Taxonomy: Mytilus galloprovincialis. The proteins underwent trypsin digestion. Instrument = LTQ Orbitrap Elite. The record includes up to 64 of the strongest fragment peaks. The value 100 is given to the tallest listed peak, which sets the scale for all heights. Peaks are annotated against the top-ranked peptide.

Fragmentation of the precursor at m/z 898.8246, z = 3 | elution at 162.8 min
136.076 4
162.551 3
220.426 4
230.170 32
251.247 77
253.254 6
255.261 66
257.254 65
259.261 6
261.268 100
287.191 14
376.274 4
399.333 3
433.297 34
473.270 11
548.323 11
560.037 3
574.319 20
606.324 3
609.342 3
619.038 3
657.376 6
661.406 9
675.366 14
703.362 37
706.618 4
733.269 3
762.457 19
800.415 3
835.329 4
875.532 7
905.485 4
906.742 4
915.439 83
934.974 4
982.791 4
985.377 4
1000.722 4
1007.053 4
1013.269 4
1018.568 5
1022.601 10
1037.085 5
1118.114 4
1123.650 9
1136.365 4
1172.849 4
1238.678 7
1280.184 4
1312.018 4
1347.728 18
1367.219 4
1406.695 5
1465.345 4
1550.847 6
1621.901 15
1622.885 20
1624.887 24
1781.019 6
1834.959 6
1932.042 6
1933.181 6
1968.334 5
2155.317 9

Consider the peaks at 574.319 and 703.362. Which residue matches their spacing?
The spacing comes out at 129.043. That corresponds to glutamate (E), residue mass 129.043.

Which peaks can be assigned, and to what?
230.170  intact tag
287.191  b1
376.274  y1
433.297  y2
473.270  b2
548.323  y3
574.319  b3
657.376  internal DPSK(tmt)
661.406  y4
675.366  a4
703.362  b4
762.457  y5
800.415  b5
875.532  y6
905.485  internal PSK(tmt)DTF
915.439  b6
1022.601  y7
1123.650  y8
1238.678  y9
1347.728  precursor++

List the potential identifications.
(tmt)-GWTEPDPSK(tmt)DTFLTLDGK(tmt) (0.99)

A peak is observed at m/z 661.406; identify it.
The annotation at m/z 661.406 is y4, which stands for the last 4 residues (LDGK), charge 1+.